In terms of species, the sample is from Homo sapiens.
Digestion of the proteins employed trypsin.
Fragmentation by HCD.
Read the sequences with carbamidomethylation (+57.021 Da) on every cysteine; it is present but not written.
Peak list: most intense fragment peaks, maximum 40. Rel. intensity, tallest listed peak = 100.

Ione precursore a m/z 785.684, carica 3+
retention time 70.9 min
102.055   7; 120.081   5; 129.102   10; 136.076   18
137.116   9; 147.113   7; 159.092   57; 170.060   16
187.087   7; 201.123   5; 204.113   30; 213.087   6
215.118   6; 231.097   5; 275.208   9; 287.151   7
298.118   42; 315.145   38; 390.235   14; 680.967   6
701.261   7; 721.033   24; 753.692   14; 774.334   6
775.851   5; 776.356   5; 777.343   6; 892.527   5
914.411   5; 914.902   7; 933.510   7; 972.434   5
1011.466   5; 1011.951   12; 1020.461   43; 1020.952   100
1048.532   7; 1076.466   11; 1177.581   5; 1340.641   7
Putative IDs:
1. WQPDTEEEYEDSSGNVVN[+0.9840]KK (very likely, 95%)
Calculated mass: 2354.0186 Da
Intensity explained: 67%
Neutral mass: 2354.030 Da
Peaks accounted for:
102.055   7 "imm. E"; 120.081   5 "n/a"; 129.102   10 "y1-18"; 136.076   18 "imm. Y"
137.116   9 "n/a"; 147.113   7 "y1"; 159.092   57 "imm. W"; 170.060   16 "n/a"
187.087   7 "n/a"; 201.123   5 "n/a"; 204.113   30 "n/a"; 213.087   6 "int. PD"
215.118   6 "n/a"; 231.097   5 "int. TE"; 275.208   9 "y2"; 287.151   7 "a2"
298.118   42 "b2-17"; 315.145   38 "b2"; 390.235   14 "y3"; 680.967   6 "y18(3+)"
701.261   7 "int. PDTEEE"; 721.033   24 "n/a"; 753.692   14 "n/a"; 774.334   6 "n/a"
775.851   5 "n/a"; 776.356   5 "n/a"; 777.343   6 "n/a"; 892.527   5 "n/a"
914.411   5 "n/a"; 914.902   7 "y16(2+)"; 933.510   7 "y9"; 972.434   5 "y17(2+)"
1011.466   5 "n/a"; 1011.951   12 "y18-18(2+)"; 1020.461   43 "n/a"; 1020.952   100 "y18(2+)"
1048.532   7 "y10"; 1076.466   11 "y19-17(2+)"; 1177.581   5 "y11"; 1340.641   7 "y12"